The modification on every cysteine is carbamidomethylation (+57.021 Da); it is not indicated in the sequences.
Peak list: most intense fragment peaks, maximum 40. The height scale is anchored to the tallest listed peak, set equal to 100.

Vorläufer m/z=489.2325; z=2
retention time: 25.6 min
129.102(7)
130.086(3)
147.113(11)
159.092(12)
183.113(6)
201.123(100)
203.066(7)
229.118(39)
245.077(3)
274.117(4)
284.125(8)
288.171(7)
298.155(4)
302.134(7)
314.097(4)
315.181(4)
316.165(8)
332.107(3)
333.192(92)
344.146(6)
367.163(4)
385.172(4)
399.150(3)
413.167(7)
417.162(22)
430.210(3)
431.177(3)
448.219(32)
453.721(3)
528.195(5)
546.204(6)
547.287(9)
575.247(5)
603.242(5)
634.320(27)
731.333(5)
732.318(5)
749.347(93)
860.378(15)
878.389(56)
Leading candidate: VEDSVDWK
ID confidence: very strong
Modifications: none
Calculated monoisotopic mass: 976.4502 Da
Intensity explained: 91%
Order not fixed by the main ion series: none
Explained peaks: 147.113 y1, 333.192 y2, 448.219 y3, 547.287 y4, 634.320 y5, 749.347 y6, 878.389 y7, 229.118 b2, 344.146 b3, 431.177 b4, 129.102 y1-H2O, 130.086 y1-NH3, 315.181 y2-H2O, 316.165 y2-NH3, 430.210 y3-H2O, 731.333 y6-H2O, 732.318 y6-NH3, 860.378 y7-H2O, 413.167 b4-H2O, 201.123 a2, 203.066 internal DS, 245.077 internal ED, 284.125 internal DSV-H2O, 302.134 internal DSV, 314.097 internal EDS-H2O, 332.107 internal EDS, 417.162 internal DSVD, 159.092 Imm-W

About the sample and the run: Spectra were acquired by HCD fragmentation. Material: synthetic peptides.